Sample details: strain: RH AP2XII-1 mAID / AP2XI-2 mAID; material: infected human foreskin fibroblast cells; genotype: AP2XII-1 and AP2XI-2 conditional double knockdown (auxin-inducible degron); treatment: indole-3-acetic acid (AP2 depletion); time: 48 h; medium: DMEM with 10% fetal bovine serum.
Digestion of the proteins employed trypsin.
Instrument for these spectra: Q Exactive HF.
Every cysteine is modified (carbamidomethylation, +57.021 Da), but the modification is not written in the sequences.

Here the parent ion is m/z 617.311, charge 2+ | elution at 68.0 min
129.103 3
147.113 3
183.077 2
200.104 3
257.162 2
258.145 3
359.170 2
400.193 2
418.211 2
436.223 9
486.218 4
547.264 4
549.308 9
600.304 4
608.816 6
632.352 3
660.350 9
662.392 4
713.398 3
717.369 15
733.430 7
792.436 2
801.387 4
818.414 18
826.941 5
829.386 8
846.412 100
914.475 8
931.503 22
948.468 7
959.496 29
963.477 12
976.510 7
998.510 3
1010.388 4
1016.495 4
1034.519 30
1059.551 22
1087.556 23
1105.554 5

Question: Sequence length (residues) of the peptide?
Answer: 12 residues long.

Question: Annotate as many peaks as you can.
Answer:
1034.519 → y10+
963.477 → y9+
436.223 → y4+
549.308 → y5+
733.430 → y7+
662.392 → y6+
200.104 → b2+
129.103 → y1-H2O+
147.113 → y1+
183.077 → b2-NH3+
418.211 → y4-H2O+

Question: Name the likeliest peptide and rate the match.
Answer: AQADDALIGTMK 99%
Probable second peptide in the scan: RNEFLGELQK (2+), giving b3+ 400.193, b4+ 547.264, b5+ 660.350, b6+ 717.369, b7+ 846.412, b8+ 959.496, b9+ 1087.556